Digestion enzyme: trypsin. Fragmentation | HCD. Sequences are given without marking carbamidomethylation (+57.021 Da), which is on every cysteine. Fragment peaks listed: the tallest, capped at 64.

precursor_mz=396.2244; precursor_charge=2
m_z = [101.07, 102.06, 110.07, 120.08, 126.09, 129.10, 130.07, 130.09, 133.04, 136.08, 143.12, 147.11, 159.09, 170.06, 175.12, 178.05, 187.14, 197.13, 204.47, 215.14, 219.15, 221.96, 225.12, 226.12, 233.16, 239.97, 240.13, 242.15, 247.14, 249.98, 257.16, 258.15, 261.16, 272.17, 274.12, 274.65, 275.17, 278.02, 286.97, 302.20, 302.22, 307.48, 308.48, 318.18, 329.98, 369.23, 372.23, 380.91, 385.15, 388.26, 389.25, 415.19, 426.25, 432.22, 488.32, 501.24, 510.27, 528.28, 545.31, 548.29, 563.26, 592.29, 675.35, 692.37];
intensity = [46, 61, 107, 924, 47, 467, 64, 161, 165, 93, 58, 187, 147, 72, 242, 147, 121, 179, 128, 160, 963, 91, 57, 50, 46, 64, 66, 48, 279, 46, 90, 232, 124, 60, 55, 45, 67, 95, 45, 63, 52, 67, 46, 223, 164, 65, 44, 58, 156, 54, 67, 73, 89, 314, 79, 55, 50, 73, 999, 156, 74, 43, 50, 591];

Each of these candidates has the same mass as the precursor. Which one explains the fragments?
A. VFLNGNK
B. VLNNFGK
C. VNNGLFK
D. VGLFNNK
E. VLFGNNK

A

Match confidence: high
Explained peaks:
mz,ion
120.08,imm F
129.10,y1-H2O
130.09,y1-NH3
147.11,y1
219.15,a2
247.14,b2
261.16,y2
318.18,y3
415.19,y4-NH3
432.22,y4
528.28,y5-NH3
545.31,y5
675.35,y6-NH3
692.37,y6